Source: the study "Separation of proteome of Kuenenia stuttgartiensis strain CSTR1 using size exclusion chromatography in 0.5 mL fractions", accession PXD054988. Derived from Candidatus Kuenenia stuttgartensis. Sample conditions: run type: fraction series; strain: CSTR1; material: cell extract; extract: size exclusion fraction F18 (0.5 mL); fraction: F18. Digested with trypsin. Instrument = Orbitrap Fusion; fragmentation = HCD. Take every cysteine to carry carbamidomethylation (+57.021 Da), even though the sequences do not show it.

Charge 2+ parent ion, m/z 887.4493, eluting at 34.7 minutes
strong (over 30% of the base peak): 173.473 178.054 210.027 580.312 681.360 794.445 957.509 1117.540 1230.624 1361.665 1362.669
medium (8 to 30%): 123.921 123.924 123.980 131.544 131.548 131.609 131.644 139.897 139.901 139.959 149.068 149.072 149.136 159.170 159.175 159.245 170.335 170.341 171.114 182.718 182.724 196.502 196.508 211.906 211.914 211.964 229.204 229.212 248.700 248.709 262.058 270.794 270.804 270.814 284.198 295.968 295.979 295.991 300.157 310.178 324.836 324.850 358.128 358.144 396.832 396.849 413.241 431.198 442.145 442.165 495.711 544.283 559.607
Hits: {"LGLEMICYLTGNVYK": 0.99}
Elemental formula: C80H128N18O23S2
Theoretical neutral mass: 1772.8841 Da
Matched intensity: 32%
Bond coverage: 10 of 14
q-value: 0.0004
Species: Kuenenia stuttgartiensis
Fragment ions: b_2 171.114, b_3 284.198, GLE internal 300.157, y_2 310.178, b_4 413.241, GLEM internal 431.198, b_5 544.283, y_5 580.312, y_6 681.360, y_7 794.445, y_8 957.509, y_9 1117.540, y_10 1230.624, y_11 1361.665, y_11 M+1 1362.669